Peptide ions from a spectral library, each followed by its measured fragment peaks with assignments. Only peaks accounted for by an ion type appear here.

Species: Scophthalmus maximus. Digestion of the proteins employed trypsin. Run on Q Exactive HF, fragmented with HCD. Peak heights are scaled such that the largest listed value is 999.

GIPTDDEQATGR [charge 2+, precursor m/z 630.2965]
143.12	174	a(2)+
171.11	112	b(2)+
175.12	34	y(1)+
199.11	93	int. PT
200.10	29	int. QA
232.14	22	y(2)+
296.12	13	int. PTD-H2O
314.13	33	int. PTD
333.19	30	y(3)+
404.23	45	y(4)+
429.16	36	int. PTDD
496.72	13	y(9)++
532.28	52	y(5)+
536.24	58	y(10)-H2O++
545.24	999	y(10)++
558.20	19	int. PTDDE
643.32	11	y(6)-H2O+
661.33	59	y(6)+
686.26	15	int. PTDDEQ
776.35	66	y(7)+
891.38	209	y(8)+
974.41	20	y(9)-H2O+
992.43	216	y(9)+
1071.46	12	y(10)-H2O+
1089.48	184	y(10)+
Conf.: 99%

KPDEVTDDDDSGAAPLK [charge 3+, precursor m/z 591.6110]
129.10	272	y(1)-H2O+
130.09	114	y(1)-NH3+
145.06	57	int. SG
147.11	339	y(1)+
175.07	65	int. DS-CO
183.15	98	int. PL-CO
185.06	83	int. DS-H2O
203.07	166	int. DS
211.14	77	int. PL
216.10	69	int. SGA
217.08	154	int. TD
226.15	102	b(2)+
231.06	346	int. DD
260.20	79	y(2)+
322.19	100	y(7)++
323.17	64	b(3)-H2O+
332.11	92	int. TDD
341.18	64	b(3)+
342.13	87	int. PDE
346.09	166	int. DDD
357.25	850	y(3)+
370.70	60	y(8)-H2O++
384.19	52	b(7)-H2O++
428.29	415	y(4)+
441.20	90	int. PDEV
447.14	76	int. TDDD
450.70	61	b(8)++
461.12	57	int. DDDD
470.22	208	b(4)+
499.32	279	y(5)+
508.21	56	b(9)++
541.30	71	a(5)+
551.29	49	b(5)-H2O+
556.35	999	y(6)+
565.73	72	b(10)++
569.29	704	b(5)+
585.61	51	precursor-H2O+++
600.24	75	b(11)-H2O++
643.38	828	y(7)+
652.33	89	b(6)-H2O+
670.34	368	b(6)+
740.39	120	y(8)-H2O+
758.41	334	y(8)+
785.37	355	b(7)+
855.42	67	y(9)-H2O+
873.43	143	y(9)+
882.39	50	b(8)-H2O+
900.39	266	b(8)+
970.45	49	y(10)-H2O+
988.45	97	y(10)+
1015.42	300	b(9)+
1130.45	229	b(10)+
Conf.: 99%